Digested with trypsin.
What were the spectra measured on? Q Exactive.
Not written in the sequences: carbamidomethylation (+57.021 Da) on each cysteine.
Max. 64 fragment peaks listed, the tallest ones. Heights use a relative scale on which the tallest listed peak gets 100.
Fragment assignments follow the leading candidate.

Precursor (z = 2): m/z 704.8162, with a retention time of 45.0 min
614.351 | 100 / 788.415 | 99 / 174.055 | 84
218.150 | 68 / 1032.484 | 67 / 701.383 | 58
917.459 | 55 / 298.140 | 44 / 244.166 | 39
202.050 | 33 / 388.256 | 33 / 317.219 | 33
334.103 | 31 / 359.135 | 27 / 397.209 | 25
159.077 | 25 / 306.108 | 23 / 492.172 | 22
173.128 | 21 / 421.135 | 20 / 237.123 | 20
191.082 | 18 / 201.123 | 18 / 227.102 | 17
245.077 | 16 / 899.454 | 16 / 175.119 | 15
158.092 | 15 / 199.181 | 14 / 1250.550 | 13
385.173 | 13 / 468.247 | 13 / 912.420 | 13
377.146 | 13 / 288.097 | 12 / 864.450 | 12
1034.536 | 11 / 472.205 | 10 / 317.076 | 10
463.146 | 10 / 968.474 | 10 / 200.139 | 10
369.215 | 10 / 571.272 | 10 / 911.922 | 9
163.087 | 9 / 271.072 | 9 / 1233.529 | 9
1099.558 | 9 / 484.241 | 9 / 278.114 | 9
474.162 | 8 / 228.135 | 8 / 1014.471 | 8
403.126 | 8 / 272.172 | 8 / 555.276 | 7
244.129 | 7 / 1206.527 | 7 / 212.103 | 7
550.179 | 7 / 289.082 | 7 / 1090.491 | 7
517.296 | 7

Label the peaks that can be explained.
159.077 (b(2)) | 200.139 (y(2)-H2O) | 201.123 (y(2)-NH3) | 218.150 (y(2)) | 227.102 (int. PE) | 245.077 (int. DE) | 278.114 (int. SW[+31.9898]-CO) | 288.097 (int. SW[+31.9898]-H2O) | 298.140 (int. PEA) | 306.108 (int. SW[+31.9898]) | 317.219 (y(3)) | 334.103 (int. W[+31.9898]D) | 359.135 (b(3)-H2O) | 377.146 (b(3)) | 385.173 (int. SPEA) | 388.256 (y(4)) | 397.209 (int. PEAV) | 403.126 (int. SW[+31.9898]D-H2O) | 421.135 (int. SW[+31.9898]D) | 463.146 (int. W[+31.9898]DE) | 468.247 (int. PEAVA) | 474.162 (b(4)-H2O) | 492.172 (b(4)) | 517.296 (y(5)) | 550.179 (int. SW[+31.9898]DE) | 614.351 (y(6)) | 701.383 (y(7)) | 788.415 (y(8)) | 899.454 (y(9)-H2O) | 917.459 (y(9)) | 1014.471 (y(10)-H2O) | 1032.484 (y(10)) | 1233.529 (y(11)-NH3) | 1250.550 (y(11))

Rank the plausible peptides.
ASW[+31.9898]DESSPEAVAK
Assignment confidence: strong, 90%